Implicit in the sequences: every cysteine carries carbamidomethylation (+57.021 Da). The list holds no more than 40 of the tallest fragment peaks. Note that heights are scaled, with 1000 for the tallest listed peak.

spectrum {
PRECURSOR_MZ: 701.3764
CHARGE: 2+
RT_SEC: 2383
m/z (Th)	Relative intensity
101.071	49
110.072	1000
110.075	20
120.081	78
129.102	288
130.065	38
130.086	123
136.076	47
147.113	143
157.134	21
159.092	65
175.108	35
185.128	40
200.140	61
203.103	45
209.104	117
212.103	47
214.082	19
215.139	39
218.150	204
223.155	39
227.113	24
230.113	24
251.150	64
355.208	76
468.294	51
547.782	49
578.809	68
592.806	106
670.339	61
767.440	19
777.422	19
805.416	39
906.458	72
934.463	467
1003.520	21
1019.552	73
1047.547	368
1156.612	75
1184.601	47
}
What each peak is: H immonium (110.072) | F immonium (120.081) | y1-H2O (129.102) | y1-NH3 (130.086) | y1 (147.113) | a2 (175.108) | y2-H2O (200.140) | b2 (203.103) | internal-HA (209.104) | y2 (218.150) | internal-LH-CO (223.155) | internal-LH (251.150) | y3 (355.208) | y4 (468.294) | b10++ (592.806) | y7 (767.440) | a7 (777.422) | b7 (805.416) | b8 (934.463) | a9 (1019.552) | b9 (1047.547) | a10 (1156.612) | b10 (1184.601)
Top hit: TTFERGLELHAK (confidence 99%)
Mods: none; Backbone bonds with an ion: 7 of 11

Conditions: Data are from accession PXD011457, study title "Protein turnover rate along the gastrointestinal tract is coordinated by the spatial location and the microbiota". The sample is from Mus musculus. Experimental condition: fraction: SAX fraction pH 11. The protease used was trypsin. Fragmented by HCD.